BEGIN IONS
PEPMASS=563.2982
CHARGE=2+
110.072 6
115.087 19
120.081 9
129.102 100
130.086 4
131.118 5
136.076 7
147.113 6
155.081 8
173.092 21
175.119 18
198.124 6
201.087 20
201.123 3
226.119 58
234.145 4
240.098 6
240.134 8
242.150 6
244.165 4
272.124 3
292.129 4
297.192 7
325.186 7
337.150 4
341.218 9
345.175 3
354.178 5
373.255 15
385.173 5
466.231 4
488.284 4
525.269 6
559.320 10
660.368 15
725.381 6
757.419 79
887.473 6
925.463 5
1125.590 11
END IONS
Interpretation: [-17.0265]-QEKPTADVVR, 0.99
Mods: cyclisation to pyroglutamate on the N-terminus; Elemental formula: C48H80N14O17; Calculated monoisotopic mass: 1124.5826 Da; Error: -0.7 ppm; Intensity explained: 31%; Bonds covered: 6 of 9; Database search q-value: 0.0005; Neutral mass: 1124.582 Da; Stretches of unproven order: Q1-K3
Interpreted peaks:
y7 757.419
y1 175.119
y3 373.255
y6 660.368
parent 1125.590
y5 559.320
int(PTAD) 385.173
y4 488.284
b4 466.231

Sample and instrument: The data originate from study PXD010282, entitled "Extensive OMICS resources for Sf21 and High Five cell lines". Organisms in this study: Spodoptera frugiperda and Trichoplusia ni. Conditions of this sample: strain: Sf21; material: cells; extract: tryptic peptides, high pH reversed-phase prefractionated; method: MaxQuant Andromeda peak list, HCD FTMS. Protease for the digest: trypsin. The peak lists were processed by MaxQuant, which moves fragments of known charge to their 1+ m/z.